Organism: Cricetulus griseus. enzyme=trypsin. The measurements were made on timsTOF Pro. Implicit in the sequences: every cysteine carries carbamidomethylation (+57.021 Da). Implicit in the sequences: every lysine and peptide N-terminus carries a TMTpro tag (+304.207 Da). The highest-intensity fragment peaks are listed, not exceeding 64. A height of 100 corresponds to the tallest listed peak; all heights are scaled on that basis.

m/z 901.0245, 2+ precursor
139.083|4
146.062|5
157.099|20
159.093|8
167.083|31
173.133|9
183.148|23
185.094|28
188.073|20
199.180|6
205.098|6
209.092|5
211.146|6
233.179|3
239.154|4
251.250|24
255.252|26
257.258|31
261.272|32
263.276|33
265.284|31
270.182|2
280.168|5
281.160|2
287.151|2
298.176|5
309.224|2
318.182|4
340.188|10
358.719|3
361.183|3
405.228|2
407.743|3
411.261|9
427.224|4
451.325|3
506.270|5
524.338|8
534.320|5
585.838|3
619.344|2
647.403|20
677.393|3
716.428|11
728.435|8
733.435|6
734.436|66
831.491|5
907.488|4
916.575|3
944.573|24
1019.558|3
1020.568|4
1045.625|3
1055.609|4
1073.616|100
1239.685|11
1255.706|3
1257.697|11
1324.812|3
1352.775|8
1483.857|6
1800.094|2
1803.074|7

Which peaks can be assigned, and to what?
205.098 (y1), 318.182 (y2), 728.435 (y6), 534.320 (b2), 647.403 (b3), 734.436 (b4), 831.491 (b5), 944.573 (b6), 1073.616 (b7), 1257.697 (b9), 1483.857 (b11), 716.428 (b4-H2O), 1055.609 (b7-H2O), 1239.685 (b9-H2O), 1352.775 (b10-H2O), 916.575 (a6), 1045.625 (a7), 280.168 (int(LSP-H2O)), 298.176 (int(LSP)), 340.188 (int(PLE)), 411.261 (int(LSPL)), 159.093 (immonium W)

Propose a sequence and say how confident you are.
TQLSPLEPSILLW (prob. 0.99)

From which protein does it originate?
Lipase maturation factor (Lmf2, A0A8C2MQ27), residues 624 to 636 (other genes whose proteins hold it: 1).

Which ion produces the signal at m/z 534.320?
The ion at m/z 534.320 is b2, corresponding to the first 2 residues (TQ), charge 1+.

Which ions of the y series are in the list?
y1, y2 and y6.

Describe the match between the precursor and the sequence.
The calculated m/z comes out at 901.0252, for an error of -0.7 ppm.